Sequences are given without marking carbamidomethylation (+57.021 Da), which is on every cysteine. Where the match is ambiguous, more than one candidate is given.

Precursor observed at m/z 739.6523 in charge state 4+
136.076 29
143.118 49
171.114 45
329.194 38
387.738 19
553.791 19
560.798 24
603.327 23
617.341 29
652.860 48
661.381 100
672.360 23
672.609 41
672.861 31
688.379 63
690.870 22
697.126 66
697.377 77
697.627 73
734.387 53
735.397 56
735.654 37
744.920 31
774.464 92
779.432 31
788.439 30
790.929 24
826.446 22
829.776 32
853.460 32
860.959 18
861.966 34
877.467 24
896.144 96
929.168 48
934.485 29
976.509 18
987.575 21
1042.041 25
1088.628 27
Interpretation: GLVGAAHTRQELAAISYETNVLGFKGPR
Assignment confidence: 99%
Runners-up: -
PTMs: none
Theoretical neutral mass: 2954.5726 Da
Error: +2.5 ppm
Explained intensity: 96%
Bonds covered: 16 of 27
Protein match: Tubby-related protein 3 (TULP3, O75386)
Protein positions: 292-319
Assigned peaks: 136.076 imm Y; 143.118 a2; 171.114 b2; 329.194 y3; 387.738 y7 2+; 560.798 b11 2+; 617.341 b12 2+; 652.860 b13 2+; 661.381 y6; 672.360 y25 4+; 672.609 y25 4+ M+1; 672.861 y25 4+ M+2; 688.379 b14 2+; 690.870 y12 2+; 697.126 y26 4+; 697.377 y26 4+ M+1; 697.627 y26 4+ M+2; 734.387 y13 2+; 735.397 precursor-NH3 4+; 735.654 precursor-NH3 4+ M+1; 744.920 b15 2+; 774.464 y7; 779.432 b16-H2O 2+; 788.439 b16 2+; 790.929 y14 2+; 826.446 y15 2+; 829.776 y22 3+; 853.460 y23 3+; 860.959 b17-H2O 2+; 861.966 y16 2+; 896.144 y25 3+; 929.168 y26 3+; 934.485 b18 2+; 976.509 b19-NH3 2+; 987.575 y9; 1042.041 b20 2+; 1088.628 y10

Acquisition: The sample is from Homo sapiens. Digestion was done with trypsin. Fragmentation by HCD.